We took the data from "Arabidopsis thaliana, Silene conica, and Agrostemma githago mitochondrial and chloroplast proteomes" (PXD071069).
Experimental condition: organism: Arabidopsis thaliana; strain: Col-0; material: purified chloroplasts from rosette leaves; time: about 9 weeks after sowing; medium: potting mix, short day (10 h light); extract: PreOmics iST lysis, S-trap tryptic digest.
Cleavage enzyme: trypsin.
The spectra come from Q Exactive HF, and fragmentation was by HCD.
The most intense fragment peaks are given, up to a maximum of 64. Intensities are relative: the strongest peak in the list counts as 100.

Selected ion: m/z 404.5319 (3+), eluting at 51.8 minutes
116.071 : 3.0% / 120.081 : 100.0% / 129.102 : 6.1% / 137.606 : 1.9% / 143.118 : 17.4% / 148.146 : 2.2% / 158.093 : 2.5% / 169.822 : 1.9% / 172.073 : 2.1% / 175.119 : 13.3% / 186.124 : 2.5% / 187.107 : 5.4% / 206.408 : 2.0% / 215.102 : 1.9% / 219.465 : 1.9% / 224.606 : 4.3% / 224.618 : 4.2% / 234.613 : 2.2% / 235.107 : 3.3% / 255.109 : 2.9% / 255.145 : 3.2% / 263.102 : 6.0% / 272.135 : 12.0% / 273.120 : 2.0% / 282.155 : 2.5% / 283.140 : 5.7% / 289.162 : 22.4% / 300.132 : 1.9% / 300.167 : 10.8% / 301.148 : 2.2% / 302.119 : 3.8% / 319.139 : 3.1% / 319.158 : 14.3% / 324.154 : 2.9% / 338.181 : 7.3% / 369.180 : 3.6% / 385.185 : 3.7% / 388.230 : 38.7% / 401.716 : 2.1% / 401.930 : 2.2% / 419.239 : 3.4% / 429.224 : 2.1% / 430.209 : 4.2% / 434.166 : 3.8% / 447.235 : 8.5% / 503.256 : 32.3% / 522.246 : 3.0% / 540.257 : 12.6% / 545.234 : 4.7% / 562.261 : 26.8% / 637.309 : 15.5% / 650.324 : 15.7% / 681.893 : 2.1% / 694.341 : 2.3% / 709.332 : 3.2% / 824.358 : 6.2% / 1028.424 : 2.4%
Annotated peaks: y1 +R = 175.119, y2 +N = 289.162, y3 +V = 388.230, y4 +D = 503.256, y5 +F = 650.324, b2 +KG = 186.124, b3 +N = 300.167, b4 +F = 447.235, b5 +D = 562.261, b6 +F = 709.332, b7 +D = 824.358, y1-NH3 = 158.093, y2-NH3 = 272.135, b3-H2O = 282.155, b3-NH3 = 283.140, b4-H2O = 429.224, b4-NH3 = 430.209, b5-NH3 = 545.234, b5-NH3^2 = 273.120, a4 = 419.239, int GN = 172.073, int DV-CO = 187.107, int DV = 215.102, int FD-CO = 235.107, int FD = 263.102, int GNF = 319.139, int GNFD = 434.166, imm. F = 120.081
Peptide call: KGNFDFDVNR
Probability: 0.99
Formula: C53H78N16O17; Error: +0.6 ppm; Share of listed intensity explained: 72%; Protein: (thale cress) hypothetical protein (At3g60810, A0A384LPW6); Precursor neutral mass: 1210.574 Da; Order not shown by the fragments: K1-G2